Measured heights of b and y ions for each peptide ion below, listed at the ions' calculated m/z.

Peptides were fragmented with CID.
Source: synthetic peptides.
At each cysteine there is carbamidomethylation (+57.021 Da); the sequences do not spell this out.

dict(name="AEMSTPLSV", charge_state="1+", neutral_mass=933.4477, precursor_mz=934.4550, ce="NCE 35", mz=np.array([318.202, 332.127, 415.255, 419.159, 516.303, 520.207, 603.335, 617.260, 730.344, 734.375, 817.376, 863.418]), intensity=np.array([1, 2, 100, 1, 8, 6, 4, 1, 11, 7, 22, 1]), ion=["y3", "b3", "y4", "b4", "y5", "b5", "y6", "b6", "b7", "y7", "b8", "y8"])

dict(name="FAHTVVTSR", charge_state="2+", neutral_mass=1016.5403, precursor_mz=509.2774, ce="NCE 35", mz=np.array([175.119, 219.113, 229.113, 231.637, 262.151, 328.182, 331.695, 356.172, 363.199, 400.225, 422.222, 435.743, 457.219, 462.267, 556.288, 561.336, 655.356, 662.383, 756.404, 799.442, 843.436, 870.479]), intensity=np.array([1, 1, 1, 1, 1, 1, 1, 16, 6, 100, 1, 6, 9, 21, 9, 22, 4, 39, 1, 6, 1, 1]), ion=["y1", "b2", "b4++", "y4++", "y2", "b6++", "y6++", "b3", "y3", "y7++", "b8++", "y8++", "b4", "y4", "b5", "y5", "b6", "y6", "b7", "y7", "b8", "y8"])

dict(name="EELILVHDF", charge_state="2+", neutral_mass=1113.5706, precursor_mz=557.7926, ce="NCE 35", mz=np.array([166.086, 259.092, 259.124, 281.113, 372.177, 372.208, 418.172, 428.750, 475.253, 485.261, 493.271, 517.241, 598.345, 630.325, 697.413, 743.409, 834.472, 856.493, 949.499]), intensity=np.array([9, 5, 5, 2, 5, 5, 21, 5, 25, 9, 2, 24, 5, 100, 6, 12, 3, 6, 32]), ion=["y1", "b2", "y4++", "y2", "b3", "y6++", "y3", "y7++", "b8++", "b4", "y8++", "y4", "b5", "y5", "b6", "y6", "b7", "y7", "b8"])

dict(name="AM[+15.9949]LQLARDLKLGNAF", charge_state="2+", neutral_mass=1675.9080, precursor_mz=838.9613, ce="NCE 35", mz=np.array([237.123, 332.164, 351.166, 408.188, 439.243, 458.239, 460.222, 517.293, 521.272, 552.812, 573.307, 578.829, 609.354, 635.371, 644.344, 649.367, 663.882, 673.383, 720.903, 729.925, 756.422, 762.451, 800.445, 803.443, 877.478, 915.472, 1028.556, 1033.579, 1104.616, 1156.651, 1217.700, 1269.735, 1326.756, 1345.759, 1440.799, 1458.843, 1511.836]), intensity=np.array([1, 6, 4, 5, 4, 4, 7, 2, 28, 2, 14, 14, 5, 74, 8, 38, 24, 43, 40, 28, 55, 100, 13, 9, 9, 100, 90, 16, 18, 88, 13, 26, 8, 6, 1, 3, 1]), ion=["y2", "b3", "y3", "y4", "y8++", "b8++", "b4", "y9++", "y5", "y10++", "b5", "b10++", "y11++", "b11++", "b6", "y6", "b12++", "y12++", "b13++", "y13++", "b14++", "y7", "b7", "y14++", "y8", "b8", "b9", "y9", "y10", "b10", "y11", "b11", "b12", "y12", "b13", "y13", "b14"])

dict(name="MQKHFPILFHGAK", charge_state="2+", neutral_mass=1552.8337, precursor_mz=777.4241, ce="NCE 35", mz=np.array([218.150, 260.106, 275.171, 385.194, 388.201, 393.237, 412.230, 498.278, 515.298, 525.260, 559.299, 583.827, 640.342, 647.875, 668.853, 672.329, 672.383, 704.371, 711.904, 769.381, 785.467, 882.465, 882.520, 995.549, 1029.588, 1142.618, 1166.647, 1279.677, 1294.742, 1336.698, 1407.735, 1422.800]), intensity=np.array([1, 9, 4, 2, 7, 1, 6, 1, 4, 3, 10, 15, 7, 15, 7, 55, 55, 27, 3, 45, 2, 100, 100, 9, 49, 8, 62, 9, 4, 1, 1, 1]), ion=["y2", "b2", "y3", "b6++", "b3", "y7++", "y4", "b8++", "y9++", "b4", "y5", "y10++", "b10++", "y11++", "b11++", "b5", "y6", "b12++", "y12++", "b6", "y7", "b7", "y8", "b8", "y9", "b9", "y10", "b10", "y11", "b11", "b12", "y12"])

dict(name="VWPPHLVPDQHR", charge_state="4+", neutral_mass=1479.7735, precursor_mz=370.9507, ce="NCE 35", mz=np.array([147.417, 175.119, 218.110, 220.622, 251.133, 286.155, 309.163, 312.178, 326.662, 334.514, 365.705, 376.196, 383.208, 399.216, 415.240, 432.738, 440.236, 461.242, 463.766, 480.261, 501.267, 521.279, 549.794, 555.263, 585.309, 598.320, 652.316, 730.404, 751.385, 829.472, 926.525]), intensity=np.array([1, 1, 1, 6, 1, 17, 1, 1, 11, 5, 1, 1, 1, 100, 1, 1, 1, 7, 1, 1, 1, 3, 1, 1, 1, 1, 3, 1, 1, 1, 1]), ion=["y3+++", "y1", "y5+++", "y3++", "y6+++", "b2", "b5++", "y2", "y5++", "y8+++", "b6++", "y6++", "b3", "y10+++", "b7++", "y7++", "y3", "y11+++", "b8++", "b4", "y8++", "b9++", "y9++", "y4", "b10++", "y10++", "y5", "b6", "y6", "b7", "b8"])

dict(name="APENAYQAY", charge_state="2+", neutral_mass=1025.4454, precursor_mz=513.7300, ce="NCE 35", mz=np.array([169.097, 182.081, 253.118, 298.140, 381.177, 412.183, 483.220, 544.240, 615.277, 646.283, 729.320, 774.342, 845.379]), intensity=np.array([1, 45, 27, 1, 24, 2, 21, 20, 1, 35, 1, 48, 100]), ion=["b2", "y1", "y2", "b3", "y3", "b4", "b5", "y4", "y5", "b6", "y6", "b7", "b8"])

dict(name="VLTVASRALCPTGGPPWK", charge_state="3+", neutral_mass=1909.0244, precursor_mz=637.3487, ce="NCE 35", mz=np.array([213.160, 264.152, 292.663, 314.207, 321.174, 333.192, 364.227, 399.745, 413.276, 420.224, 430.245, 456.287, 484.313, 500.239, 527.298, 536.303, 556.781, 571.345, 584.319, 592.300, 641.341, 663.864, 670.351, 692.374, 713.867, 727.446, 740.901, 742.388, 749.385, 789.427, 798.483, 839.441, 849.443, 882.467, 905.985, 911.567, 999.472, 1071.598, 1112.556, 1183.593]), intensity=np.array([9, 1, 1, 5, 1, 1, 2, 7, 3, 63, 1, 25, 4, 52, 59, 71, 6, 2, 11, 5, 2, 7, 7, 18, 20, 3, 7, 6, 49, 3, 31, 74, 100, 6, 2, 28, 27, 20, 1, 1]), ion=["b2", "y4++", "y5++", "b3", "y6++", "y2", "b7++", "b8++", "b4", "y8++", "y3", "b9++", "b5", "y9++", "y4", "b10++", "y10++", "b6", "y5", "y11++", "y6", "b13++", "y12++", "b14++", "y13++", "b7", "b15++", "y7", "y14++", "b16++", "b8", "y8", "y16++", "b17++", "y17++", "b9", "y9", "b10", "y10", "y11"])

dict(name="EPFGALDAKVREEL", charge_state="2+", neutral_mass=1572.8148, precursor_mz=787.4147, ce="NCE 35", mz=np.array([227.103, 261.145, 374.171, 390.187, 422.748, 431.193, 465.240, 480.261, 502.230, 536.803, 546.288, 572.322, 592.825, 600.833, 615.314, 645.357, 657.346, 674.367, 721.867, 722.893, 730.341, 773.452, 801.378, 844.489, 929.473, 959.516, 1028.541, 1072.600, 1143.637, 1184.642, 1200.658, 1313.685, 1347.727, 1442.727]), intensity=np.array([1, 1, 1, 1, 2, 1, 1, 1, 4, 3, 43, 3, 5, 14, 6, 32, 18, 52, 71, 100, 22, 16, 2, 84, 4, 47, 10, 35, 5, 3, 17, 1, 4, 1]), ion=["b2", "y2", "b3", "y3", "y7++", "b4", "b9++", "y8++", "b5", "y9++", "y4", "y10++", "b11++", "y11++", "b6", "y5", "b12++", "y12++", "b13++", "y13++", "b7", "y6", "b8", "y7", "b9", "y8", "b10", "y9", "y10", "b11", "y11", "b12", "y12", "b13"])

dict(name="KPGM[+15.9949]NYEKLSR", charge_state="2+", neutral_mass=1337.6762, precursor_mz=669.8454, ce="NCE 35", mz=np.array([226.155, 262.151, 283.176, 354.163, 375.235, 430.212, 455.243, 503.330, 528.761, 539.273, 544.255, 557.271, 582.790, 605.798, 632.373, 707.318, 795.436, 836.361, 909.479, 1056.514, 1077.540, 1113.536, 1164.572, 1210.589]), intensity=np.array([8, 3, 1, 1, 5, 1, 2, 24, 4, 5, 1, 24, 3, 100, 10, 1, 7, 11, 7, 8, 2, 22, 5, 10]), ion=["b2", "y2", "b3", "b6++", "y3", "b4", "y7++", "y4", "y8++", "b9++", "b5", "y9++", "b10++", "y10++", "y5", "b6", "y6", "b7", "y7", "y8", "b9", "y9", "b10", "y10"])

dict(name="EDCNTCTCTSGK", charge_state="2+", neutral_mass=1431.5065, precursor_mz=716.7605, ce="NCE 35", mz=np.array([245.077, 291.166, 392.214, 405.107, 552.245, 594.726, 620.198, 652.239, 653.292, 813.323, 881.276, 914.371, 1028.414, 1142.355, 1229.387]), intensity=np.array([9, 9, 16, 6, 30, 41, 21, 16, 100, 44, 17, 32, 16, 8, 6]), ion=["b2", "y3", "y4", "b3", "y5", "y10++", "b5", "y11++", "y6", "y7", "b7", "y8", "y9", "b9", "b10"])

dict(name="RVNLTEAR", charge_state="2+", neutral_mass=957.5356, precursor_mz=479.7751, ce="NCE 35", mz=np.array([175.119, 238.627, 242.156, 246.156, 256.177, 292.679, 295.169, 352.190, 357.201, 370.220, 375.199, 392.719, 476.246, 483.304, 584.352, 589.330, 703.373, 713.394, 784.431, 802.442]), intensity=np.array([42, 1, 1, 75, 1, 2, 1, 1, 9, 11, 5, 4, 2, 4, 14, 4, 17, 100, 38, 29]), ion=["y1", "y4++", "b4++", "y2", "b2", "b5++", "y5++", "y6++", "b6++", "b3", "y3", "b7++", "y4", "b4", "b5", "y5", "y6", "b6", "b7", "y7"])

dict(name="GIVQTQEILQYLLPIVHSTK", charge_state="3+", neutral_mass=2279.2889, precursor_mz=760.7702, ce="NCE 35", mz=np.array([236.629, 248.160, 270.181, 286.164, 335.193, 391.232, 398.240, 447.774, 472.251, 499.287, 504.316, 571.320, 585.848, 627.346, 649.877, 684.404, 706.419, 762.961, 781.457, 827.482, 869.473, 891.512, 894.541, 942.035, 973.559, 982.557, 1006.065, 1007.625, 1055.599, 1110.615, 1170.688, 1273.679, 1298.747, 1386.763, 1411.831, 1499.847, 1524.915, 1653.957, 1782.016]), intensity=np.array([1, 1, 5, 1, 1, 5, 2, 5, 2, 3, 1, 1, 2, 2, 4, 4, 5, 1, 23, 26, 2, 38, 7, 100, 1, 2, 93, 7, 44, 1, 2, 1, 1, 1, 1, 1, 1, 1, 1]), ion=["y4++", "y2", "b3", "y5++", "y3", "y7++", "b4", "y8++", "y4", "b5", "y9++", "y5", "y10++", "b6", "y11++", "y6", "y12++", "y13++", "y7", "y14++", "b8", "y15++", "y8", "y16++", "b17++", "b9", "y17++", "y9", "y18++", "b10", "y10", "b11", "y11", "b12", "y12", "b13", "y13", "y14", "y15"])